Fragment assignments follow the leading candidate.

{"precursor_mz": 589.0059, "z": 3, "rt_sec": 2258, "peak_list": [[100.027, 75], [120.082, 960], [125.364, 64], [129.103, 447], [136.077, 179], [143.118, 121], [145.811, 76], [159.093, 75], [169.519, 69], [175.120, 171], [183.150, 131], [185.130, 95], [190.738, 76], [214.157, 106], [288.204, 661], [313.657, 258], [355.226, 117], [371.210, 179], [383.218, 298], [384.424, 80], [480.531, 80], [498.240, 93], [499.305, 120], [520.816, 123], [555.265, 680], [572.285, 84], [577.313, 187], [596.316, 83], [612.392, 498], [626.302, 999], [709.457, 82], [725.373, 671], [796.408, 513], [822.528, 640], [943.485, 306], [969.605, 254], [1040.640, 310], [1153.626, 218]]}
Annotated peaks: 120.082: F immonium, 159.093: W immonium, 175.120: y1, 313.657: y6++, 355.226: b6++, 371.210: int AWL, 383.218: y3, 498.240: y4, 499.305: b4, 520.816: b9++, 555.265: y5, 577.313: y11++, 612.392: b5, 626.302: y6, 709.457: b6, 725.373: y7, 796.408: y8, 822.528: b7, 943.485: y9, 969.605: b8, 1040.640: b9, 1153.626: y11
What it could be:
- KAWLIPLFAVAGDHAR (confidence 99%)
Mods: none
Chemical formula: C84H129N23O19
Monoisotopic mass: 1763.9835 Da
Precursor mass error: +7.0 ppm
Matched intensity: 76%
Bonds covered: 11 of 15
Protein match: Sirohydrochlorin cobaltochelatase (C3Y92_13805, A0A4P6I302)
Measured neutral mass: 1763.996 Da
Order taken from the database: K1-L4, H14-A15

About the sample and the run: Conditions of this sample: material: cells; genotype: wild type; treatment: electron donor: methanol; dose: 20 mM; medium: sulfate basal medium with cobalt and vitamin B12; time: mid-exponential phase. The peptides come from proteins digested with trypsin. How were the spectra acquired? On Orbitrap Exploris 480, using HCD.